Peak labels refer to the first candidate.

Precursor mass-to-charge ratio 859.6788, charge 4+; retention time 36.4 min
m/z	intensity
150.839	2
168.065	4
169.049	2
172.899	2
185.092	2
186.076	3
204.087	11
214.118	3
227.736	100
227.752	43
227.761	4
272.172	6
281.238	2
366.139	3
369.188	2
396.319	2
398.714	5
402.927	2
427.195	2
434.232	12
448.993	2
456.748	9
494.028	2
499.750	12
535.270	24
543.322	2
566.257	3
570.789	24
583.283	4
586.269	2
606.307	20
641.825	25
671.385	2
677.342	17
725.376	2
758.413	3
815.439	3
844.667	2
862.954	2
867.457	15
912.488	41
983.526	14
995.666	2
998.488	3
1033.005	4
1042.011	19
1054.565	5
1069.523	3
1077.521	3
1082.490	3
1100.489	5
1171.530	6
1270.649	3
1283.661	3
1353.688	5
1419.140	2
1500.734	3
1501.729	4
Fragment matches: y2 +PR = 272.172, y5 +GTL = 543.322, y7 +GA = 671.385, y8 +S = 758.413, y9 +G = 815.439, y10 +P = 912.488, y10^2 = 456.748, y11 +A = 983.526, y12 +A = 1054.565, y18 = 1500.734, y25^2 = 1042.011, y26^2 +A = 1077.521, b2 +[+42.0106]-AA = 185.092, b7 = 725.376, b8^2 +A = 398.714, b9 +A = 867.457, b9^2 = 434.232, b10 +M = 998.488, b10^2 = 499.750, b11 +A = 1069.523, b11^2 = 535.270, b12^2 +A = 570.789, b13^2 +A = 606.307, b14^2 +A = 641.825, b15 +A = 1353.688, b15^2 = 677.342, y25-H2O^2 = 1033.005, int(AAA) = 214.118, int(PASGN) = 427.195, y18 M+1 = 1501.729
Proposed peptides:
1) [+42.0106]-AASKPVEAAMAAAAAPASGNGVGSSGGTAAPGSGAGTLPR, 0.90
Molecular formula: C142H235N45O52S; Calculated mass: 3434.6848 Da; Precursor mass error: +0.4 ppm; Intensity explained: 57%; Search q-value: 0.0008; Precursor neutral mass: 3434.686 Da

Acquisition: Cleaved with trypsin. The experiment used HCD for fragmentation.